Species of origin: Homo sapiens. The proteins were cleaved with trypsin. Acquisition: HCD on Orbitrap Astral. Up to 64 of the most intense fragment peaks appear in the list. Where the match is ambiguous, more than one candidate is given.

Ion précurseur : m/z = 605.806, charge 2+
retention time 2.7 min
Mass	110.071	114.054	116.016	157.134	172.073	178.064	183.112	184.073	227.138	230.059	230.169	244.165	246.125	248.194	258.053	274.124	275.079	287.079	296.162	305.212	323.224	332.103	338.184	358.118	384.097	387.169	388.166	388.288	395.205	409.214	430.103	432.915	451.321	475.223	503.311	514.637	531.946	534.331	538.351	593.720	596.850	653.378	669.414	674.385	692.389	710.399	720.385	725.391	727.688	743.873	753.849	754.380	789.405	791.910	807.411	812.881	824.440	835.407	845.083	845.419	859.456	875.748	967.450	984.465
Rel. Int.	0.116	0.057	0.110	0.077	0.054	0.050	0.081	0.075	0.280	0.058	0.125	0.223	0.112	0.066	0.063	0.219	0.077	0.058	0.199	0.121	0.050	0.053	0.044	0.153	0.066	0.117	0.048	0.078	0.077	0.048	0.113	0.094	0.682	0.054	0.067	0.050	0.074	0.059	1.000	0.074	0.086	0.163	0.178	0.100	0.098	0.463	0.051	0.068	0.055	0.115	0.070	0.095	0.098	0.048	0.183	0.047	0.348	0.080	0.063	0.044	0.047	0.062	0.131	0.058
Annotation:
mz,ion
451.321,y1
538.351,y2
653.378,y3
710.399,y4
824.440,y5
984.465,y6
114.054,b1
227.138,b2
387.169,b3
692.389,y4-H2O
807.411,y5-NH3
967.450,y6-NH3
246.125,internal LC[Carbamidomethyl]-CO
274.124,internal LC[Carbamidomethyl]
275.079,internal C[Carbamidomethyl]N
332.103,internal C[Carbamidomethyl]NG
388.166,internal LC[Carbamidomethyl]N
305.212,tag ion
Likeliest peptide: [Acetyl]-ALC[Carbamidomethyl]NGDSK[TMTpro]
Reliability: secure
Modified residues: acetylation on the N-terminus, carbamidomethylation on C3 and a TMTpro tag on K8 | Calculated mass: 1209.5984 Da | Cleavages seen: 7 of 7 | Source protein: GMP synthase [glutamine-hydrolyzing] (GMPS, P49915) | Position in protein: 2-9 | Taxon: Homo sapiens | Measured neutral mass: 1209.597 Da